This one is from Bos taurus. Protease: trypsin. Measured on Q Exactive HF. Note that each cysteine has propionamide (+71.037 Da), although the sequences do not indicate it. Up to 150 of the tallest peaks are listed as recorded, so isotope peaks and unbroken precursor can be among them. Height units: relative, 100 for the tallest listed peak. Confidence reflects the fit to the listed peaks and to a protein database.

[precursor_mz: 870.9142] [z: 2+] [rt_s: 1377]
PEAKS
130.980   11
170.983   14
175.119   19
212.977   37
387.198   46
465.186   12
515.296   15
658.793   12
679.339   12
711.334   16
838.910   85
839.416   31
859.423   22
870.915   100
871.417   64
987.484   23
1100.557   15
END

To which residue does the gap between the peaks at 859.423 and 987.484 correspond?
Gap 128.061: glutamine (Q), residue mass 128.059.

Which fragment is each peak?
175.119: y1 | 387.198: y3 | 515.296: y4 | 859.423: y7 | 987.484: y8 | 1100.557: y9 | 711.334: y12^2+ | 679.339: y12-64^2+ | 838.910: precursor-64^2+ | 870.915: precursor^2+ | 839.416: precursor-64^2+ 13C | 871.417: precursor^2+ 13C

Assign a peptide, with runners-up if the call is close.
YGVSSM[Oxidation]IQSQEKPDR (secure, 99%)